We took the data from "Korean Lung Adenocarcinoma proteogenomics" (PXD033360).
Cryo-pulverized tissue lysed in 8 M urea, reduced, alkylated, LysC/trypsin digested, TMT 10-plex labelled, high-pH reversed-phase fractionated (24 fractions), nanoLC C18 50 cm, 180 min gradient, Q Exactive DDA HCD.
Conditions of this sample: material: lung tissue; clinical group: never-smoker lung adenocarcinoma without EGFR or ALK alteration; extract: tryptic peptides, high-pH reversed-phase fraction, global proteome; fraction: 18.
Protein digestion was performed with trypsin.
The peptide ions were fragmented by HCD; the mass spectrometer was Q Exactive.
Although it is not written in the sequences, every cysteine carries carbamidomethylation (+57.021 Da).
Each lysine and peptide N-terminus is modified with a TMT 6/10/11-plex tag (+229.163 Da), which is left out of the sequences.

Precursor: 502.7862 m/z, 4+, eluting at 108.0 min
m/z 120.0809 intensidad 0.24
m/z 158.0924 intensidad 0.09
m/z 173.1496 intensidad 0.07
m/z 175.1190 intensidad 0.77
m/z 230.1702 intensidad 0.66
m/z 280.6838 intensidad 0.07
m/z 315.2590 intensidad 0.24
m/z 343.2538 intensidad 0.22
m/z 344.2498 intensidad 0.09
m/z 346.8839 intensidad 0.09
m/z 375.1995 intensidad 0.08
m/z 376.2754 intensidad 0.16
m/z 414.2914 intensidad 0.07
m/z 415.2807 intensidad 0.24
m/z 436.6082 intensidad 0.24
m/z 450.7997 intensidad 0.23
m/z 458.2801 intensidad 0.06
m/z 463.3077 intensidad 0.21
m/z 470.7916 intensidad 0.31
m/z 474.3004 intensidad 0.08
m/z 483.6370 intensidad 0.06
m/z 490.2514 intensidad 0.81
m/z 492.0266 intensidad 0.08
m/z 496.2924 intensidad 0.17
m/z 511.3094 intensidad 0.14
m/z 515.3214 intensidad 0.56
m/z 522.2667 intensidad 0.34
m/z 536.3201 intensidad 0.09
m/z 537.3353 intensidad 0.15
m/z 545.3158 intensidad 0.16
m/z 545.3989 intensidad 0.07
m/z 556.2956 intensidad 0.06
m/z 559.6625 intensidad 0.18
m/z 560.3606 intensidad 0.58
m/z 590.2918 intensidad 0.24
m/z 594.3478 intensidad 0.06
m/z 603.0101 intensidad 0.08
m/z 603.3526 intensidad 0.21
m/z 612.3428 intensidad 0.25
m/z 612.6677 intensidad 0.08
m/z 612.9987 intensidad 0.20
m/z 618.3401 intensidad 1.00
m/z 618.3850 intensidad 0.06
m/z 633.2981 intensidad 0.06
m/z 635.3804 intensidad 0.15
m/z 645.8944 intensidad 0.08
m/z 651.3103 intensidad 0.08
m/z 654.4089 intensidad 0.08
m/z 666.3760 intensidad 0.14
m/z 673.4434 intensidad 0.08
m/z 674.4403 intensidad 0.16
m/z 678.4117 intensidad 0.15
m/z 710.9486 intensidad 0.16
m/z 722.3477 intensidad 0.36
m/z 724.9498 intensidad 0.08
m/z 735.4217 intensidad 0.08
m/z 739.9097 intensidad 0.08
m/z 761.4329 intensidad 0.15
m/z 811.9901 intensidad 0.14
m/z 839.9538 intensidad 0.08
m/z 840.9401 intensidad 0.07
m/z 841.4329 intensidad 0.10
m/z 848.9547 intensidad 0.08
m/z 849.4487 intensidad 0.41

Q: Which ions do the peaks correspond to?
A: 175.1190 = y1+; 375.1995 = y3+; 522.2667 = y4+; 651.3103 = y5+; 722.3477 = y6+; 490.2514 = y8++; 590.2918 = y10++; 343.2538 = b1+; 415.2807 = b3++; 450.7997 = b4++; 515.3214 = b5++; 496.2924 = b9+++; 545.3158 = b10+++; 158.0924 = y1-NH3+; 633.2981 = y5-H2O+; 635.3804 = b7-NH3++; 735.4217 = b9-NH3++; 315.2590 = a1+; 120.0809 = imm. F; 230.1702 = intact tag

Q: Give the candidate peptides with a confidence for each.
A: LKEAETRAEFAER
Chance of being right: 0.99

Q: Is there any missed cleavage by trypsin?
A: missed=2; after K2 and R7.